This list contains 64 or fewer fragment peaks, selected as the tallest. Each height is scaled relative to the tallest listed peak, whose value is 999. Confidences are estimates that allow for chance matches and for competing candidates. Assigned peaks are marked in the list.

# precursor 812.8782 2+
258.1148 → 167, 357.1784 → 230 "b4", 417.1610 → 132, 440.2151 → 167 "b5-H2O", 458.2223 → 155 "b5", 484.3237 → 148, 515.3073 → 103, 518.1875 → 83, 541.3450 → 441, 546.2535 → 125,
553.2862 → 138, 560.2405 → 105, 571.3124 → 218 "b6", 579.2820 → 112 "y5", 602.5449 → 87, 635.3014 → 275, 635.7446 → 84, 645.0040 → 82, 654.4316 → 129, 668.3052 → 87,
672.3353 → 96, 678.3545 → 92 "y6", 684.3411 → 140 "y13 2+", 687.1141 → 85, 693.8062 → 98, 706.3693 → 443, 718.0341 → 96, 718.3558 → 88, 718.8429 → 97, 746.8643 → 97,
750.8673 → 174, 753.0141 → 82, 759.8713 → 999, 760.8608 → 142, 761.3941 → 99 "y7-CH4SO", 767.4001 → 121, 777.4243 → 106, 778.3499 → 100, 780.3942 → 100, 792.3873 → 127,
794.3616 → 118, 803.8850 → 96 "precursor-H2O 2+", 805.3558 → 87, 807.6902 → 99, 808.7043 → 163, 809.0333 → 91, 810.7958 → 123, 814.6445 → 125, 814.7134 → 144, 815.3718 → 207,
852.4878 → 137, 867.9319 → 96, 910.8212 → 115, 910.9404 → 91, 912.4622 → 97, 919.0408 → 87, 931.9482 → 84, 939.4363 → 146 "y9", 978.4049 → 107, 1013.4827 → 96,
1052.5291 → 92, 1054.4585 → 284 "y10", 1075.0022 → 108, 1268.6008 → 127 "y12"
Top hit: ADAVTLDGGM[Oxidation]VFEAGR (90%)
Modifications: oxidation on M10 | Molecular formula: C68H109N19O25S | Share of listed intensity explained: 20% | Bonds covered: 7 of 15 | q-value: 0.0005 | Observed mass: 1623.742 Da | Stretches of unproven order: A1-A3, G8-M10, F12-R16

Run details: Sample species: Bos taurus. Conditions of this sample: material: feces; setting: rewilded free-ranging herd, forest and coastal foraging; extract: microbial cell protein, in-gel tryptic digest. The sample was digested using trypsin. What were the spectra measured on? timsTOF Pro.